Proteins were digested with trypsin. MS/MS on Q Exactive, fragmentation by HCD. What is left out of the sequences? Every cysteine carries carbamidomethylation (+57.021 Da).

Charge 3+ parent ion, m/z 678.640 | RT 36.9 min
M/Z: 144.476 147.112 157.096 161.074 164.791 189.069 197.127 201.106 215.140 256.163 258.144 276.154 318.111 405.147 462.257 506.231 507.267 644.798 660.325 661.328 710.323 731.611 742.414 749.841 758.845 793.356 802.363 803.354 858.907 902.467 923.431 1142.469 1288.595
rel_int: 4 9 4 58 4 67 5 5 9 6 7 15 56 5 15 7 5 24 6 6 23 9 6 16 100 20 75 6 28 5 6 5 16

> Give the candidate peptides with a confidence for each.
GMEISPMCDK[+114.0429]HTASVEK
P(correct): 99%

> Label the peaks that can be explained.
147.11 -> y1+; 161.07 -> a2+; 189.07 -> b2+; 258.14 -> y2-H2O+; 276.15 -> y2+; 318.11 -> b3+; 462.26 -> y4+; 507.27 -> y8++; 644.80 -> y10++; 710.32 -> y11++; 749.84 -> y12-H2O++; 758.85 -> y12++; 793.36 -> y13-H2O++; 802.36 -> y13++; 858.91 -> y14++; 923.43 -> y15++; 1288.60 -> y10+